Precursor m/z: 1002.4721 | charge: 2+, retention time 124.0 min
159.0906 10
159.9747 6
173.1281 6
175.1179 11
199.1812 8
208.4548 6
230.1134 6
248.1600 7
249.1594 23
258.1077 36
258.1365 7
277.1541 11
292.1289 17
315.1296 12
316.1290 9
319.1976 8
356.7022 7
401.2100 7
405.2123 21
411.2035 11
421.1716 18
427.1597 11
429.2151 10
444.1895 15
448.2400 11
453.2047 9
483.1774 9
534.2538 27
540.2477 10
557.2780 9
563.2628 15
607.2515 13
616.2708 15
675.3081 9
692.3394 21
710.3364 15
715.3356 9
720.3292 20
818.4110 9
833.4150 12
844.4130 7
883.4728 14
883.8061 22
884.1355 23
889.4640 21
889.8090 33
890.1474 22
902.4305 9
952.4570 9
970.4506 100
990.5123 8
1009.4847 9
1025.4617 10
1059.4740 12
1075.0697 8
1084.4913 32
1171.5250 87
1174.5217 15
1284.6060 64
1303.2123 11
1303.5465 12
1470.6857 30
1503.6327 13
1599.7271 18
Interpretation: IYQEWLSNPYFDEATK
Confidence in the match: confident, 99%
Lower-ranked matches: none found
PTMs: none; Calculated monoisotopic mass: 2002.9313 Da; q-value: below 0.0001; Residues the ladder does not order: I1-Y2, P9-Y10, T15-K16
Fragment ions: 159.0906 is imm. W, 230.1134 is int. QE-28, 248.1600 is y2, 249.1594 is a2, 258.1077 is int. QE, 277.1541 is b2, 292.1289 is int. YQ, 316.1290 is int. EW, 319.1976 is y3, 405.2123 is b3, 411.2035 is int. EWL-18, 421.1716 is int. YQE, 429.2151 is int. EWL, 444.1895 is int. QEW, 448.2400 is y4, 534.2538 is b4, 563.2628 is y5, 607.2515 is int. YQEW, 692.3394 is a5, 710.3364 is y6, 720.3292 is b5, 833.4150 is b6, 902.4305 is b7-18, 970.4506 is y8, 1084.4913 is y9, 1171.5250 is y10, 1284.6060 is y11, 1470.6857 is y12, 1599.7271 is y13

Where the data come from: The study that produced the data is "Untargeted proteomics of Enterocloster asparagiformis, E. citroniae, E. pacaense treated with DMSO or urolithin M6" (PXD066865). Sample details: material: cell lysate; treatment: vehicle (DMSO); time: 4 h. Proteins were proteolysed with trypsin. The spectra were recorded on Orbitrap Fusion.